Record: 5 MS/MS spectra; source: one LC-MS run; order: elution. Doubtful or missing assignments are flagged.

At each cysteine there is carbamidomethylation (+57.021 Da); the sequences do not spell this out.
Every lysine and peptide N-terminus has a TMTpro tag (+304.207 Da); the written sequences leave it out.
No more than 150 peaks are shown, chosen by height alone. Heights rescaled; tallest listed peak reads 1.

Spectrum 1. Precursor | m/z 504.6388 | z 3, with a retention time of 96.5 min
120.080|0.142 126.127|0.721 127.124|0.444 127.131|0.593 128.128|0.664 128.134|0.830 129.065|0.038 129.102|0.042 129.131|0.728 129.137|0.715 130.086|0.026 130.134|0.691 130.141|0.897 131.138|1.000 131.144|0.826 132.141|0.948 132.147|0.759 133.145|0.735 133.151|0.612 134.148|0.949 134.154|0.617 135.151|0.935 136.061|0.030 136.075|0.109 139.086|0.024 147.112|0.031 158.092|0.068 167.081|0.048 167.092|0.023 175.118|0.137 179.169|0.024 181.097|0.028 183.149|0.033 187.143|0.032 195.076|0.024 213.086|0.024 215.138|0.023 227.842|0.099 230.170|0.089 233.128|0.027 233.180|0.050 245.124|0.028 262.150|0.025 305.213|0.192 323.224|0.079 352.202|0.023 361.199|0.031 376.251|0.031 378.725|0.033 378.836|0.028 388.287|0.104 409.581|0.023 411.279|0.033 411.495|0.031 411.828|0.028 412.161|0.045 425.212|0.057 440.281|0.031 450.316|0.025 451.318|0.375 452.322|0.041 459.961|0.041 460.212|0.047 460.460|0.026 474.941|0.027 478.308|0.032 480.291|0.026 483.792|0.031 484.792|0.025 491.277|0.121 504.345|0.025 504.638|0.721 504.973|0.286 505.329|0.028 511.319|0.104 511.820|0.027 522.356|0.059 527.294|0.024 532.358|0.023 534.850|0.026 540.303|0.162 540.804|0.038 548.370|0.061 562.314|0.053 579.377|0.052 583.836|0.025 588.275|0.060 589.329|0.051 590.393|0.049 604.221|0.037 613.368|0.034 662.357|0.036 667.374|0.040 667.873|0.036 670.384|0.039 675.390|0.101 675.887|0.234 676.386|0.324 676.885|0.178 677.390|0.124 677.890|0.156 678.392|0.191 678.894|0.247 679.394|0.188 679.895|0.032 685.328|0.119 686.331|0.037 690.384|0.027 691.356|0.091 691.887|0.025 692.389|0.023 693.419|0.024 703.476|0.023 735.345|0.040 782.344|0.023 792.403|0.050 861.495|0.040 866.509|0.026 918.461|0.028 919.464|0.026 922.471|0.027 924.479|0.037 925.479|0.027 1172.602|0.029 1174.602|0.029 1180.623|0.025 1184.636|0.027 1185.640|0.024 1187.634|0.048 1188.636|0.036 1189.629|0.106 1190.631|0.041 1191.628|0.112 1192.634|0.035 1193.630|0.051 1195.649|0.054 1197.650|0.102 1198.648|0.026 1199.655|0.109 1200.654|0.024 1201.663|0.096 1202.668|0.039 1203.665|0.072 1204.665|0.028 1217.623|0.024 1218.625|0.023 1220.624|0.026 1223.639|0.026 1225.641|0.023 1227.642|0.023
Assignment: ADAETLRK (80%)
Peak labels:
126.127: reporter ion
127.124: reporter ion
127.131: reporter ion
128.128: reporter ion
128.134: reporter ion
129.131: reporter ion
129.137: reporter ion
130.134: reporter ion
130.141: reporter ion
131.138: reporter ion
131.144: reporter ion
132.141: reporter ion
132.147: reporter ion
133.145: reporter ion
133.151: reporter ion
134.148: reporter ion
134.154: reporter ion
135.151: reporter ion
305.213: tag ion
376.251: b(1)+
411.279: y(4)++
451.318: y(1)+
452.322: y(1)+ 13C
491.277: b(2)+
504.638: precursor+++
504.973: precursor+++ 13C
511.319: y(6)++
511.820: y(6)++ 13C
562.314: b(3)+
590.393: y(2)-NH3+
691.356: b(4)+
703.476: y(3)-NH3+
792.403: b(5)+

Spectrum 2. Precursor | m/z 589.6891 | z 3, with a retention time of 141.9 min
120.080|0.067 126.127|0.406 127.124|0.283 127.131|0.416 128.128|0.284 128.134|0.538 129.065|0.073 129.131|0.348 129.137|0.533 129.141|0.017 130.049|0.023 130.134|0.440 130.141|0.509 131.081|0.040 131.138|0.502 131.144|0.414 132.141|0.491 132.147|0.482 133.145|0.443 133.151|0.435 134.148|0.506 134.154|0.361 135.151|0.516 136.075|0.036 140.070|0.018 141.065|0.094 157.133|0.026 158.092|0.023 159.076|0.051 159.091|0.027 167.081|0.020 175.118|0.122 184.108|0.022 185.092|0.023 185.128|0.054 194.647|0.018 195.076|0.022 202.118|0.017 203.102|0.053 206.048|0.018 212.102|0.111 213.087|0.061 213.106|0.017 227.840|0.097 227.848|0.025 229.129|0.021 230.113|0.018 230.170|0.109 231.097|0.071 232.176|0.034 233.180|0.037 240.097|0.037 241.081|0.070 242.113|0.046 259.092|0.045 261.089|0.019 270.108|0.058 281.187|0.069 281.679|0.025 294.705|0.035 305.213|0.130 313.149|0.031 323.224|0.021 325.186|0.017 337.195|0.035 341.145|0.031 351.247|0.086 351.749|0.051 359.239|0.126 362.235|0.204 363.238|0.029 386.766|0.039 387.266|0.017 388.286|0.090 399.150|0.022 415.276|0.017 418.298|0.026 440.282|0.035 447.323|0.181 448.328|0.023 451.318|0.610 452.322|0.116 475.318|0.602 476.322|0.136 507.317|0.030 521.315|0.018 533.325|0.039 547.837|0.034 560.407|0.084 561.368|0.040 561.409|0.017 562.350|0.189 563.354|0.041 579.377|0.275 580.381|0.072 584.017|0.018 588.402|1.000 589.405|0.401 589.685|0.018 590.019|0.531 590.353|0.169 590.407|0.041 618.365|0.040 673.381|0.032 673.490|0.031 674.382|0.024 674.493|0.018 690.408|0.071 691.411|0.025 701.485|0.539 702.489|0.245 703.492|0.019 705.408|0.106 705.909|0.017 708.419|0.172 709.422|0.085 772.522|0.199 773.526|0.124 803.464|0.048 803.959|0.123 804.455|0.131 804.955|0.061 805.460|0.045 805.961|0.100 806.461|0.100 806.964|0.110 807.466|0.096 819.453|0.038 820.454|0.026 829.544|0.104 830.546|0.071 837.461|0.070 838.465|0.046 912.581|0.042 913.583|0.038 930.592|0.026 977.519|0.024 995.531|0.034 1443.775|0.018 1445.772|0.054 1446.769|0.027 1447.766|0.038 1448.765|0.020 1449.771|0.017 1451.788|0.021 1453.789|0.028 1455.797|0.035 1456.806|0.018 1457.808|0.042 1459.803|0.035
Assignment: GIILAGTEEQK (99%)
Bond coverage: 9 of 10 | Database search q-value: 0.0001 | Protein match: Complex I assembly factor ACAD9, mitochondrial (ACAD9, Q9H845) | Location: 152-162
Peak labels:
126.127: reporter ion
127.124: reporter ion
127.131: reporter ion
128.128: reporter ion
128.134: reporter ion
129.065: internal AG
129.131: reporter ion
129.137: reporter ion
129.141: reporter ion
130.134: reporter ion
130.141: reporter ion
131.081: internal GT-CO
131.138: reporter ion
131.144: reporter ion
132.141: reporter ion
132.147: reporter ion
133.145: reporter ion
133.151: reporter ion
134.148: reporter ion
134.154: reporter ion
135.151: reporter ion
141.065: internal GT-H2O
157.133: internal LA-CO
159.076: internal GT
185.128: internal LA
203.102: internal TE-CO
212.102: internal AGT-H2O
213.087: internal TE-H2O
213.106: internal AGT-H2O 13C
230.113: internal AGT
231.097: internal TE
241.081: internal EE-H2O
259.092: internal EE
281.679: y(2)-NH3++
305.213: tag ion
362.235: b(1)+
363.238: b(1)+ 13C
447.323: a(2)+
448.328: a(2)+ 13C
451.318: y(1)+
452.322: y(1)+ 13C
475.318: b(2)+
476.322: b(2)+ 13C
560.407: a(3)+
561.368: y(2)-H2O+
561.409: a(3)+ 13C
562.350: y(2)-NH3+
563.354: y(2)-NH3+ 13C
579.377: y(2)+
580.381: y(2)+ 13C
584.017: precursor-NH3+++
589.685: precursor+++
673.490: a(4)+
674.493: a(4)+ 13C
690.408: y(3)-H2O+
691.411: y(3)-H2O+ 13C
701.485: b(4)+
702.489: b(4)+ 13C
703.492: b(4)+ 13C2
708.419: y(3)+
709.422: y(3)+ 13C
772.522: b(5)+
773.526: b(5)+ 13C
819.453: y(4)-H2O+
820.454: y(4)-H2O+ 13C
829.544: b(6)+
830.546: b(6)+ 13C
837.461: y(4)+
838.465: y(4)+ 13C
912.581: b(7)-H2O+
913.583: b(7)-H2O+ 13C
930.592: b(7)+
977.519: y(6)-H2O+
995.531: y(6)+

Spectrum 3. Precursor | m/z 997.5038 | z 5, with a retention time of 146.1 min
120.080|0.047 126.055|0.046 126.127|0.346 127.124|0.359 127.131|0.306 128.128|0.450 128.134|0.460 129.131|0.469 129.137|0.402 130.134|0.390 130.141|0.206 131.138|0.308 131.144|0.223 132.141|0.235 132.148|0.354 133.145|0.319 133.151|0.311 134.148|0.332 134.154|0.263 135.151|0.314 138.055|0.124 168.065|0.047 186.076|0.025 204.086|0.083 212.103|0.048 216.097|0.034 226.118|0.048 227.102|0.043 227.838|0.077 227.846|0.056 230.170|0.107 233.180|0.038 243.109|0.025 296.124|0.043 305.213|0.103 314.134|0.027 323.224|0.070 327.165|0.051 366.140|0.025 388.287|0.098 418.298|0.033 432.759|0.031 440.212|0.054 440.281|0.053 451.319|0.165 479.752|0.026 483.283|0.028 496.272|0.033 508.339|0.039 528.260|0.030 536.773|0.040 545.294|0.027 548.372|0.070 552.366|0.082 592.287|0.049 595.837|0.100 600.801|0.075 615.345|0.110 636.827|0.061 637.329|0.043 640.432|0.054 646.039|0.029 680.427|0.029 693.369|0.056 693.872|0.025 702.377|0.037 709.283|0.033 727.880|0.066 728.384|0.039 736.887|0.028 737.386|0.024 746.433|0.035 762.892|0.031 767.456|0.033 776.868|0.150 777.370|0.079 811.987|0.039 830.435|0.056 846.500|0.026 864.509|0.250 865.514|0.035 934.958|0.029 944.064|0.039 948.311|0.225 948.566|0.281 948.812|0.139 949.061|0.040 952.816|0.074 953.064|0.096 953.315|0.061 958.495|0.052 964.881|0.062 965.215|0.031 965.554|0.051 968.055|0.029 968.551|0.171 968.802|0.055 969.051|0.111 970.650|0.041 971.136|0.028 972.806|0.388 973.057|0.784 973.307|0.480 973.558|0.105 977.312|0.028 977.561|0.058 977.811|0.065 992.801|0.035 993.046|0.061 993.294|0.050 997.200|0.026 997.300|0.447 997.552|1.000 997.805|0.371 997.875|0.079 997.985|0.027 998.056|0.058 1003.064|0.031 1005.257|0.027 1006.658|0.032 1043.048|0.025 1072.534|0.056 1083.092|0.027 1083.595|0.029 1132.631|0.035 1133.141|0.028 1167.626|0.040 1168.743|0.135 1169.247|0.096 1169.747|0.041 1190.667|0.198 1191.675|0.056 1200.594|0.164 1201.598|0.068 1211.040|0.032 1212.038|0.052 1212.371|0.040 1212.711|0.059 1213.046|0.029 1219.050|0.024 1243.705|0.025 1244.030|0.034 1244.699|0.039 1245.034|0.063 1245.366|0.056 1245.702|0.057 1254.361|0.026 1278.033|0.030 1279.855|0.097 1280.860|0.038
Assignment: FYSQQNQPNLDTQSGPESLLNSQS(+79.97)PESKPQTPSQTK (95%)
Bond coverage: 15 of 35 | Protein match: Zinc finger MYM-type protein 3 (ZMYM3, Q14202) | Location: 751-786
Peak labels:
120.080: imm(F)
126.127: reporter ion
127.124: reporter ion
127.131: reporter ion
128.128: reporter ion
128.134: reporter ion
129.131: reporter ion
129.137: reporter ion
130.134: reporter ion
130.141: reporter ion
131.138: reporter ion
131.144: reporter ion
132.141: reporter ion
132.148: reporter ion
133.145: reporter ion
133.151: reporter ion
134.148: reporter ion
134.154: reporter ion
135.151: reporter ion
296.124: internal PES-H2O
305.213: tag ion
314.134: internal PES
327.165: internal PQT
432.759: y(5)++
440.212: internal PNLD
451.319: y(1)+
483.283: y(6)++
552.366: y(2)+
595.837: y(8)++
615.345: b(2)+
646.039: y(12)+++
680.427: y(3)+
702.377: b(3)+
746.433: internal PESK
767.456: y(4)+
811.987: y(9)++
830.435: b(4)+
846.500: y(5)-H2O+
864.509: y(5)+
865.514: y(5)+ 13C
958.495: b(5)+
968.551: y(12)++
969.051: y(12)++ 13C
1003.064: y(13)-H3PO4++
1043.048: y(13)-H2O++
1072.534: b(6)+
1167.626: y(16)-H3PO4++
1190.667: y(8)+
1191.675: y(8)+ 13C
1200.594: b(7)+
1201.598: b(7)+ 13C

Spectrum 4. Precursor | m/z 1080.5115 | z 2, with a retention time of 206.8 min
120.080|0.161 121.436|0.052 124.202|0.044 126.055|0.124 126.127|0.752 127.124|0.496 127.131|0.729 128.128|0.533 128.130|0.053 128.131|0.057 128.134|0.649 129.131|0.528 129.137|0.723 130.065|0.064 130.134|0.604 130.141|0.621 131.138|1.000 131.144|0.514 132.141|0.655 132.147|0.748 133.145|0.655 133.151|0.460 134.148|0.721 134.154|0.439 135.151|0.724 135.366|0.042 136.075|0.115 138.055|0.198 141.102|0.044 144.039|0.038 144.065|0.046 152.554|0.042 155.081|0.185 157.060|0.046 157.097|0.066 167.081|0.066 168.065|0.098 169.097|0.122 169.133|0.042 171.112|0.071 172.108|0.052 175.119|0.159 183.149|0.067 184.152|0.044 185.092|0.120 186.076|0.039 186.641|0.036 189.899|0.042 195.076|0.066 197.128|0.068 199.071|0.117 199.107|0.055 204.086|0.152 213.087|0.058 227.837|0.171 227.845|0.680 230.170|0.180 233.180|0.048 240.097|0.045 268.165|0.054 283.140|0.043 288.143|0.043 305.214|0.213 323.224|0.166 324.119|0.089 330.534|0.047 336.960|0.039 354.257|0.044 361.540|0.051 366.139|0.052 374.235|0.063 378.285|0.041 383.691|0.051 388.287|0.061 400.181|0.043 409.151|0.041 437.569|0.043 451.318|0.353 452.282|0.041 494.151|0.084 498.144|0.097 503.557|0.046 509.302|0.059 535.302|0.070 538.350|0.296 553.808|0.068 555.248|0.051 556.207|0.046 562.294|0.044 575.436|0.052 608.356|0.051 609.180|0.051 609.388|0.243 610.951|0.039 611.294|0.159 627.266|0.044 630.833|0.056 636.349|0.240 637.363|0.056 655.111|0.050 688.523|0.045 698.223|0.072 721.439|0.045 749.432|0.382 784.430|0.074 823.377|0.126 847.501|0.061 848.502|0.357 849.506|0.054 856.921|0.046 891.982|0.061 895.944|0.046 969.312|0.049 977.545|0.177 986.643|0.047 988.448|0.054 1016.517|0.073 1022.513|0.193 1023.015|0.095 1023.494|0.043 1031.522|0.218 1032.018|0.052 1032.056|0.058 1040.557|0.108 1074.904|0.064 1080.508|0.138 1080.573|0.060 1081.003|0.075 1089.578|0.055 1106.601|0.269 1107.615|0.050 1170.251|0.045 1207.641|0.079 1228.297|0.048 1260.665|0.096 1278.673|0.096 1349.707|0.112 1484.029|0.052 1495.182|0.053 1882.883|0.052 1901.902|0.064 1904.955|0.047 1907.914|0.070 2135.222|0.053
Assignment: GFQFVS(+79.97)SSLPDICYR (60%); GFQFVSS(+79.97)SLPDICYR (30%)
Positional isomers that this scan does not fully resolve.
Protein match: CCHC-type zinc finger nucleic acid binding protein (CNBP, P62633) | Location: 42-56
Peak labels (top candidate):
120.080: imm(F)
126.127: reporter ion
127.124: reporter ion
127.131: reporter ion
128.128: reporter ion
128.130: reporter ion
128.131: reporter ion
128.134: reporter ion
129.131: reporter ion
129.137: reporter ion
130.134: reporter ion
130.141: reporter ion
131.138: reporter ion
131.144: reporter ion
132.141: reporter ion
132.147: reporter ion
133.145: reporter ion
133.151: reporter ion
134.148: reporter ion
134.154: reporter ion
135.151: reporter ion
136.075: imm(Y)
175.119: y(1)+
305.214: tag ion
509.302: b(2)+
611.294: y(4)+
637.363: b(3)+
784.430: b(4)+
823.377: y(6)+
1023.494: y(8)+
1031.522: precursor-H3PO4++
1032.018: precursor-H3PO4++ 13C
1080.508: precursor++
1081.003: precursor++ 13C

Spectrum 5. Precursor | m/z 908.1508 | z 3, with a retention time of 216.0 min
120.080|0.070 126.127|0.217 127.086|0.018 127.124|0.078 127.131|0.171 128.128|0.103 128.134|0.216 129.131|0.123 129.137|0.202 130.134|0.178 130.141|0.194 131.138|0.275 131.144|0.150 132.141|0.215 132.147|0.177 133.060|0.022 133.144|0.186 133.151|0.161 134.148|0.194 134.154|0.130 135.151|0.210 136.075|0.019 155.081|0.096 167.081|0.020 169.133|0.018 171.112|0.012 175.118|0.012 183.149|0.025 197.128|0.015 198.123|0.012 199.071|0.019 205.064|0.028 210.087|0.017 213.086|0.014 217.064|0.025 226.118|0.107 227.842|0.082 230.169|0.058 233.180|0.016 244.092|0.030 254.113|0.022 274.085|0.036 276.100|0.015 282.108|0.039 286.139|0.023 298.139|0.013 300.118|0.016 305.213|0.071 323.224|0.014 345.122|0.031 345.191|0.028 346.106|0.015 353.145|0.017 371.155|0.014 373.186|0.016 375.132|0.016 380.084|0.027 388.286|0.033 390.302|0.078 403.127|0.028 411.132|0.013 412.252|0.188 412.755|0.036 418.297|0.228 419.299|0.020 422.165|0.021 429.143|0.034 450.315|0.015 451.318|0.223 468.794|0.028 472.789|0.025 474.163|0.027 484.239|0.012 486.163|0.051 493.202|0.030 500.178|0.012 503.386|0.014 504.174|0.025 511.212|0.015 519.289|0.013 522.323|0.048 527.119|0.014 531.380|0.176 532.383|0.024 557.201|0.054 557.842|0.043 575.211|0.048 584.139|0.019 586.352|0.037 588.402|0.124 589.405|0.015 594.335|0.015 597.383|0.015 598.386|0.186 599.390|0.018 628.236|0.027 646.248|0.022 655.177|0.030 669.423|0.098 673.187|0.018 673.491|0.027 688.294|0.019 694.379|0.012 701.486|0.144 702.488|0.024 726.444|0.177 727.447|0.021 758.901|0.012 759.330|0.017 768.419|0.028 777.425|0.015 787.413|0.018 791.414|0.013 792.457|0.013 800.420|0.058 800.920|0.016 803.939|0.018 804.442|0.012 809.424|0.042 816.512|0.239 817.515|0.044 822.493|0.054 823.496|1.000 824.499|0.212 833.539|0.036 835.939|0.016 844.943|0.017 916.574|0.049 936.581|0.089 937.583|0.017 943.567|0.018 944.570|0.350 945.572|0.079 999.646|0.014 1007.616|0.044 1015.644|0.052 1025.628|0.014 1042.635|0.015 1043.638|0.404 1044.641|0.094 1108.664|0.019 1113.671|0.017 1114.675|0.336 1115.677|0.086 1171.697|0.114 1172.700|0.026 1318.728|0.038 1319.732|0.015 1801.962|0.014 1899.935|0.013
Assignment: IIGLDQVAGM(+15.99)S(+79.97)ETALPGAFK (95%)
Bond coverage: 18 of 19 | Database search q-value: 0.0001 | Protein match: Myosin-9 (MYH9, P35579) | Location: 618-637
Peak labels:
120.080: imm(F)
126.127: reporter ion
127.086: internal PG-CO
127.124: reporter ion
127.131: reporter ion
128.128: reporter ion
128.134: reporter ion
129.131: reporter ion
129.137: reporter ion
130.134: reporter ion
130.141: reporter ion
131.138: reporter ion
131.144: reporter ion
132.141: reporter ion
132.147: reporter ion
133.144: reporter ion
133.151: reporter ion
134.148: reporter ion
134.154: reporter ion
135.151: reporter ion
155.081: internal PG
171.112: internal IG
205.064: internal GM(+15.99)
226.118: internal PGA
244.092: internal DQ
276.100: internal AGM(+15.99)
286.139: internal GLD
305.213: tag ion
373.186: internal PGAF
390.302: a(1)+
412.252: y(5)++
412.755: y(5)++ 13C
418.297: b(1)+
419.299: b(1)+ 13C
451.318: y(1)+
468.794: y(6)++
503.386: a(2)+
531.380: b(2)+
532.383: b(2)+ 13C
588.402: b(3)+
589.405: b(3)+ 13C
598.386: y(2)+
599.390: y(2)+ 13C
669.423: y(3)+
673.491: a(4)+
701.486: b(4)+
702.488: b(4)+ 13C
726.444: y(4)+
727.447: y(4)+ 13C
791.414: y(13)-H3PO4++
816.512: b(5)+
817.515: b(5)+ 13C
823.496: y(5)+
824.499: y(5)+ 13C
916.574: a(6)+
936.581: y(6)+
937.583: y(6)+ 13C
944.570: b(6)+
945.572: b(6)+ 13C
1007.616: y(7)+
1015.644: a(7)+
1025.628: b(7)-H2O+
1043.638: b(7)+
1044.641: b(7)+ 13C
1108.664: y(8)+
1114.675: b(8)+
1115.677: b(8)+ 13C
1171.697: b(9)+
1172.700: b(9)+ 13C
1318.728: b(10)+
1319.732: b(10)+ 13C
1801.962: b(15)-H3PO4+
1899.935: b(15)+

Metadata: Taxonomy: Homo sapiens. The peptides come from proteins digested with trypsin. Fragmentation | HCD.